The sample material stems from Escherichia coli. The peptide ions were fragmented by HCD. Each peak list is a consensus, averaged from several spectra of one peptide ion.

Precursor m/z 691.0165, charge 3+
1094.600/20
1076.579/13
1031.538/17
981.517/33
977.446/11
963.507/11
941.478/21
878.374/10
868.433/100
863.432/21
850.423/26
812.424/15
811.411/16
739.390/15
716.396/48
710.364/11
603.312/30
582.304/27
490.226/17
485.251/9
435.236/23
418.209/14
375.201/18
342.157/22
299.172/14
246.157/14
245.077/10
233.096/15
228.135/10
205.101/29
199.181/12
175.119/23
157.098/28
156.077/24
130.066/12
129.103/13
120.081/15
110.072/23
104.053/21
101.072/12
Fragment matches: y(1) at 175.119 | y(3) at 435.236 | y(4) at 582.304 | y(5) at 710.364 | y(6) at 811.411 | y(7) at 868.433 | y(8) at 981.517 | y(9) at 1094.600 | b(2) at 233.096 | b(8) at 878.374 | b(9) at 977.446 | y(3)-NH3 at 418.209 | y(7)-H2O at 850.423 | y(8)-H2O at 963.507 | a(2) at 205.101 | Imm-Q at 101.072 | Imm-M at 104.053 | Imm-F at 120.081 | y(6)+i at 812.424
Possible identities:
  TMMNADTLVLLGTQFPYR (prob. 0.99)
Modifications: none
Molecular formula: C92H147N23O27S2
Matched intensity: 52%
Bonds covered: 10 of 17
Source protein: Pyruvate dehydrogenase [ubiquinone] (poxB, P07003)
Position in protein: 262-279